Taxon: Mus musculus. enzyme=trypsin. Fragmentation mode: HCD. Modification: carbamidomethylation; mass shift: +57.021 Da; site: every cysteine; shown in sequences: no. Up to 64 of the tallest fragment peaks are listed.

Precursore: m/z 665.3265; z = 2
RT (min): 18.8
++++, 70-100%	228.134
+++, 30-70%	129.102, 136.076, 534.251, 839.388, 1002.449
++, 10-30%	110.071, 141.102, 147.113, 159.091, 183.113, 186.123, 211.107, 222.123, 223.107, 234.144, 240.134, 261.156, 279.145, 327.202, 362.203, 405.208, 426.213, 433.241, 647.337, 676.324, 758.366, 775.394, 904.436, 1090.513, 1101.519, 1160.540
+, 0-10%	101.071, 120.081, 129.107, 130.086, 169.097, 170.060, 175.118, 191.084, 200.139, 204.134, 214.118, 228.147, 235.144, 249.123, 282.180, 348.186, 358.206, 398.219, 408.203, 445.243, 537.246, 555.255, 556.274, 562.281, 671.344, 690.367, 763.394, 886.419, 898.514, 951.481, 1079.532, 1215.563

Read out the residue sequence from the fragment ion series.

Precursor: m/z 665.3265; charge: 2+; neutral mass: 1328.638 Da.

y ladder as read from the C-terminus, with water plus a proton (19.018) as the base:
y1 147.113: +128.095 = K
y2 234.144: +87.031 = S
y3 348.186: +114.042 = N
y4 405.208: +57.022 = G
y5 534.251: +129.043 = E
y6 647.337: +113.086 = L/I
y7 775.394: +128.057 = Q
y8 904.436: +129.042 = E
y9 1090.513: +186.077 = W
Final y -> MH+: 239.13 = a gap that this step does not resolve

Series: b; read from: N-terminus; start: a proton (1.007):
b 240.134: +239.127 = a gap that this step does not resolve
b 426.213: +186.079 = W
b 555.255: +129.042 = E

Combined: [239.127]WEQLEGNSK. These steps give only the mass of each gap. L is written for L/I.

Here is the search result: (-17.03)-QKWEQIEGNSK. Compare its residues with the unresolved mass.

239.127 = (-17.03)-QK (calculated 239.127)
Its calculated mass is 1328.636 Da, and the precursor gives 1328.638.

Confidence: almost certain
Peak labels:
Imm-Q	101.071
y1-H2O	129.102
y1-NH3	130.086
y1	147.113
Imm-W	159.091
b2-H2O	222.123
b2-NH3	223.107
y2	234.144
b2	240.134
y3	348.186
a3	398.219
y4	405.208
b3-H2O	408.203
b3	426.213
y5	534.251
b4-H2O	537.246
b4	555.255
y6	647.337
y7-NH3	758.366
y7	775.394
y8-H2O	886.419
y8	904.436
y9	1090.513